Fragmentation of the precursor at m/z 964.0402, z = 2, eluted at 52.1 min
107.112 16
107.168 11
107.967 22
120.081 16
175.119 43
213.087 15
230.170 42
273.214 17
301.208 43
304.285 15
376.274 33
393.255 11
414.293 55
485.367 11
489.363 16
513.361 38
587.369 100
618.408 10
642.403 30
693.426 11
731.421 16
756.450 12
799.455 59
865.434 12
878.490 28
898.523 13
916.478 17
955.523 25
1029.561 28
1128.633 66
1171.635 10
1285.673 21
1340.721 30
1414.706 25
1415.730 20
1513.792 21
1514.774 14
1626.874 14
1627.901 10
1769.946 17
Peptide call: (+229.16)-ALVENC(+57.02)LVPDLWIR
Match confidence: very high
Modifications: a TMT 6/10/11-plex tag on the N-terminus and carbamidomethylation on C6; Calculated monoisotopic mass: 1926.0600 Da; Share of listed intensity explained: 72%; Backbone bonds with an ion: 10 of 13; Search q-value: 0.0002; Taxon: Rattus norvegicus
Fragment annotation: 587.37: y4 | 1128.63: b8 | 799.46: y6 | 414.29: b2 | 301.21: b1 | 175.12: y1 | 230.17: cleaved tag | 513.36: b3 | 1340.72: b10 | 642.40: b4 | 1029.56: b7 | 955.52: parent-NH3^2 | 1414.71: y11 | 1513.79: y12 | 1285.67: y10 | 273.21: a1 | 916.48: b6 | 213.09: PD internal | 1626.87: y13 | 898.52: y7 | 756.45: b5 | 485.37: a3 | 1171.64: y9

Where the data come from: The sample derives from Rattus norvegicus. The sample: material: adenohypophysis; multiplexed conditions: negative control and GnRH (gonadorelin) treated. The proteins were cleaved with trypsin. Mass spectrometer Q Exactive HF, fragmentation HCD.